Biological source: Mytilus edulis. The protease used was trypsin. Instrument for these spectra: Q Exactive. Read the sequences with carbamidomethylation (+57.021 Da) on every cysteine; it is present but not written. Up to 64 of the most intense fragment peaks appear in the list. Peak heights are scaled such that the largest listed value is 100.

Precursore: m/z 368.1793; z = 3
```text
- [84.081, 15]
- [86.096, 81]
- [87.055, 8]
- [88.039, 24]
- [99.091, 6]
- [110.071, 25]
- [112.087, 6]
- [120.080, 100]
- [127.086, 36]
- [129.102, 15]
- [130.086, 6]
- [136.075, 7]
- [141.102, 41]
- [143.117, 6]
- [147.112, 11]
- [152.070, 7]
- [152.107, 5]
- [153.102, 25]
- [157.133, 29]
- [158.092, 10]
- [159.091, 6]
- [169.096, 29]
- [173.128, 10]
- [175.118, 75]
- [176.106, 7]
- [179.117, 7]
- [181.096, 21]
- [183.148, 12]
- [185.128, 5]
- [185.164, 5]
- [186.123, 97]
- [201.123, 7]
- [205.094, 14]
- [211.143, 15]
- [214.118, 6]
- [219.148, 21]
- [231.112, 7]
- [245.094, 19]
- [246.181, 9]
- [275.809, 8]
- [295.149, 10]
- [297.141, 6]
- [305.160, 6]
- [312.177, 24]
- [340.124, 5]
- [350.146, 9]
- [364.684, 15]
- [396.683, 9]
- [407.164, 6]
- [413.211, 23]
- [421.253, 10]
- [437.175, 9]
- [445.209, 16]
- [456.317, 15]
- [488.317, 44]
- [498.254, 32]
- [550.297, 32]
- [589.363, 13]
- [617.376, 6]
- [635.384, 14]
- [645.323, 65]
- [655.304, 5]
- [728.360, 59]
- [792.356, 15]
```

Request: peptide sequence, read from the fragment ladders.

With m/z 368.1793 and charge 3+, the precursor has a neutral mass of 1101.516 Da.

Here is the y series, read from the C-terminus and starting from water plus a proton (19.018):
y1 175.118: +156.100 = R
y2 312.177: +137.059 = H
y3 498.254: +186.077 = W
y4 645.323: +147.069 = F
y5 792.356: +147.033 = M(+15.99)
From: last y ion; to: whole peptide (MH+); difference: 310.17 = a gap (residues unknown)

Sequence with mass gaps: {310.17}M(ox)FWHR.

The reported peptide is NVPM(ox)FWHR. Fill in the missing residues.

NVP weighs 310.164, for the gap of 310.17.
Calculated mass 1101.518 Da; observed 1101.516 Da.

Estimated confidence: 99%
Peak labels:
87.055	a1
110.071	imm H
112.087	imm R-NH3
120.080	imm F
158.092	y1-NH3
159.091	imm W
175.118	y1
186.123	a2
214.118	b2
295.149	y2-NH3
297.141	y6+++
312.177	y2
364.684	y5-CH4SO++
396.683	y5++
413.211	y6-CH4SO++
445.209	y6++
498.254	y3
645.323	y4
728.360	y5-CH4SO
792.356	y5